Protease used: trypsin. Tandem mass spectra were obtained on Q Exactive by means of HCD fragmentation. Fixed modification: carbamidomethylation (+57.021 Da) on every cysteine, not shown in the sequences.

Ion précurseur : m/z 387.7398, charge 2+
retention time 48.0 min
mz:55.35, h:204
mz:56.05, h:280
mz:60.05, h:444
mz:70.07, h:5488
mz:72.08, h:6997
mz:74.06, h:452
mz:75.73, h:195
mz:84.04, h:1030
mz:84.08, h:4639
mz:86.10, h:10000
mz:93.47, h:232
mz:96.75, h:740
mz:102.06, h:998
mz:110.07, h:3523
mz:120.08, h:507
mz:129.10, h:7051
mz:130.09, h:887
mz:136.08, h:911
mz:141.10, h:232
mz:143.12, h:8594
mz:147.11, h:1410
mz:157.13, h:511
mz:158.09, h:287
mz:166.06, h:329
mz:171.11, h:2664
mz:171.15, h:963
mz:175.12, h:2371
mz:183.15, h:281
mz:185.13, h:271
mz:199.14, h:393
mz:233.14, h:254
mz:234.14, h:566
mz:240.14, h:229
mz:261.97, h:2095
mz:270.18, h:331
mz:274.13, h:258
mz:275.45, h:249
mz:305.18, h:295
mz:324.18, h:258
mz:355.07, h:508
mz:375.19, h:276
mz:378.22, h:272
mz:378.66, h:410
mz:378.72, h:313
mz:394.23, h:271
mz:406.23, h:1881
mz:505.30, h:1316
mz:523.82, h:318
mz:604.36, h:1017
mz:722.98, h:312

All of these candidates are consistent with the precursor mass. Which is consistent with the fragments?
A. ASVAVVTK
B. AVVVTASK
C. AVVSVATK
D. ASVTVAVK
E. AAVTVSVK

B: AVVVTASK.

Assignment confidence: high
Marked peaks: 60.05 -> imm. S, 72.08 -> imm. V, 74.06 -> imm. T, 84.08 -> imm. K-NH3, 129.10 -> y1-H2O, 130.09 -> y1-NH3, 143.12 -> a2, 147.11 -> y1, 171.11 -> b2, 234.14 -> y2, 270.18 -> b3, 305.18 -> y3, 406.23 -> y4, 505.30 -> y5, 604.36 -> y6